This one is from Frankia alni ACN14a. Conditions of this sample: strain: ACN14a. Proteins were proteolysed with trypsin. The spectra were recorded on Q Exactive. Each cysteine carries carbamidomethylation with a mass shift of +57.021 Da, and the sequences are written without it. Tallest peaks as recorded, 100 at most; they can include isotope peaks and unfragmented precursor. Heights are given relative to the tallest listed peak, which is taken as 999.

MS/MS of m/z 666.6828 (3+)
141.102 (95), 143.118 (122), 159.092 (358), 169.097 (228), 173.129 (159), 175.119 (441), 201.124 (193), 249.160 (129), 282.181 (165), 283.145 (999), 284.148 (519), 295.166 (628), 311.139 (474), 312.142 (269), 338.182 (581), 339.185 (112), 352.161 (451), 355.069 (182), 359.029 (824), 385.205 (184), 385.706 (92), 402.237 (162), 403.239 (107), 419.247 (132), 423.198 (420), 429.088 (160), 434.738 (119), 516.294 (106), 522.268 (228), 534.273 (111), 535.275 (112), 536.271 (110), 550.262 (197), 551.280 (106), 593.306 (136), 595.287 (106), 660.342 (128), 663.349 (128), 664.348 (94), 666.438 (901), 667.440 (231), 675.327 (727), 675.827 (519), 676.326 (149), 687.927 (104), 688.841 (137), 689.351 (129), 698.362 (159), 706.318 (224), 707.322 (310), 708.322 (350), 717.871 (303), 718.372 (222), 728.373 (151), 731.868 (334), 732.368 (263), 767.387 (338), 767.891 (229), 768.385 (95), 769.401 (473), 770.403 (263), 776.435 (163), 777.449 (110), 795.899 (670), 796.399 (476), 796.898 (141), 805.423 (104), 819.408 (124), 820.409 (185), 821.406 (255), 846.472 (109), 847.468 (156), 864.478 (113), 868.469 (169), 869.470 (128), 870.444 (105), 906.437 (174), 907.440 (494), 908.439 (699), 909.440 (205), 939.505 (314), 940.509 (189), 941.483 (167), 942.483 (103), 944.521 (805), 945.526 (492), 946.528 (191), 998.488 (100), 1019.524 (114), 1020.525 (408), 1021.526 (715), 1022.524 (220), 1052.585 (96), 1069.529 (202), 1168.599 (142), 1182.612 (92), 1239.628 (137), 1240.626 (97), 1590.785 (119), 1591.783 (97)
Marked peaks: 295.166 y2 +YL, 352.161 b3 +DVH, 423.198 b4 +A, 522.268 b5 +V, 593.306 b6 +A, 675.327 b13^2, 731.868 b14^2 +L, 767.387 b15^2 +A, 1590.785 b16 +G, 795.899 b16^2, 675.827 b13^2 isotope, 676.326 b13^2 2nd isotope, 732.368 b14^2 isotope, 767.891 b15^2 isotope, 768.385 b15^2 2nd isotope, 796.399 b16^2 isotope, 796.898 b16^2 2nd isotope, 1591.783 b16 isotope
Best hit: DVHAVAAERLDDGLAGLYL
ID confidence: 0.99
PTMs: none
Protein: 10 kDa chaperonin (FRAAL1538, Q0RQI0)
Probable second peptide in the scan: LHSGGVFAVALPAILPDYR (3+, m/z 666.04): 175.119 y1, 338.182 b3, 550.262 y4, 663.349 y5, 698.362 b7, 769.401 b8, 776.435 y6, 847.468 y7, 868.469 b9, 939.505 b10, 944.521 y8, 1052.585 b11